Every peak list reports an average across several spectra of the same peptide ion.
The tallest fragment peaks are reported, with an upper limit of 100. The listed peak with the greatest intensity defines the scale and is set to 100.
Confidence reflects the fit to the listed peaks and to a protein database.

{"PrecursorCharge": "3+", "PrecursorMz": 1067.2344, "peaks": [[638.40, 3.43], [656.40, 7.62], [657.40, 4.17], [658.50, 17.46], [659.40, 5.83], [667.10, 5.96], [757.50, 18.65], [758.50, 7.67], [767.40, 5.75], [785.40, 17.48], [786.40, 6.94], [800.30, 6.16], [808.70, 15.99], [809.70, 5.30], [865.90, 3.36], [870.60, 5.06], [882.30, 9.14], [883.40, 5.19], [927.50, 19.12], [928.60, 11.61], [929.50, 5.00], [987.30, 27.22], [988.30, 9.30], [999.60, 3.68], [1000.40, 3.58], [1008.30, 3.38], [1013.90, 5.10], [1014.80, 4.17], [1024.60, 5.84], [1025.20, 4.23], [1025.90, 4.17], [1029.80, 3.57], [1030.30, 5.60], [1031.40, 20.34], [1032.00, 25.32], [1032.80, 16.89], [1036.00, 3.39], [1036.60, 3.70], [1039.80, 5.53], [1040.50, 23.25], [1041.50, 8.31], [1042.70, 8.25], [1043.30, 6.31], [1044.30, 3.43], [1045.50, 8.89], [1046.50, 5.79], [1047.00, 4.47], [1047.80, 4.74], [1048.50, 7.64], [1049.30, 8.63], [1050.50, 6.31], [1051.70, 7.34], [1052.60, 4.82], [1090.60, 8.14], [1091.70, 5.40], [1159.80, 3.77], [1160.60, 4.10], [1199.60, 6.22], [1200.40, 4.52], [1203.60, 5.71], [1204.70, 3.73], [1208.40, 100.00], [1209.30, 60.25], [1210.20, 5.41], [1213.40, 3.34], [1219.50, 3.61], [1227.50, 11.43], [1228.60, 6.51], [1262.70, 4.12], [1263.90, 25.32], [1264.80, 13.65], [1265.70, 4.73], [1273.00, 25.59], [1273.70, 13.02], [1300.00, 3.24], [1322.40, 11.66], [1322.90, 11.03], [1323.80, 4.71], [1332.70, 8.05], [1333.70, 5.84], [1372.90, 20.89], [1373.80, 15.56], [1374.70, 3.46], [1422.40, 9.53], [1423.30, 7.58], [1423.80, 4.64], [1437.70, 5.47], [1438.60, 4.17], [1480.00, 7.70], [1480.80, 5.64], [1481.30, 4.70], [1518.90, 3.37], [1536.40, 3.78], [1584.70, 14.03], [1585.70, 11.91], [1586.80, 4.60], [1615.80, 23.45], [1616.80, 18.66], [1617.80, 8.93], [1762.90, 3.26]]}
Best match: KLDVTVEPSEEPLFPADELYGIVGANLKR
Certainty: 99%
PTMs: none
Theoretical neutral mass: 3198.6812 Da
Matched intensity: 49%
Protein: Methylcrotonoyl-CoA carboxylase beta chain, mitochondrial (Mccc2, Q5XIT9)
Position in protein: 299-327
Fragment matches:
656.40	b6
657.40	b6 isotope
658.50	y18 3+ or y6
757.50	y7
758.50	y7 isotope
767.40	b7-H2O
785.40	b7
786.40	b7 isotope
808.70	y15 2+
870.60	y8
882.30	b8 or y16 2+
927.50	y9
928.60	y9 isotope
987.30	y18 2+
1051.70	y19 2+
1090.60	y10
1091.70	y10 isotope
1203.60	y11
1204.70	y11 isotope
1208.40	y22 2+
1227.50	b11
1228.60	b11 isotope
1273.00	y23 2+
1322.40	y24 2+
1332.70	y12
1333.70	y12 isotope
1372.90	y25 2+
1422.40	y26 2+
1437.70	b13
1438.60	b13 isotope
1518.90	y14
1536.40	y28 2+
1584.70	b14
1585.70	b14 isotope
1615.80	y15
1616.80	y15 isotope
1762.90	y16

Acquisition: Source organism: Rattus norvegicus. For these spectra the fragmentation method was CID. Expect fragment mass errors of up to 0.5 m/z.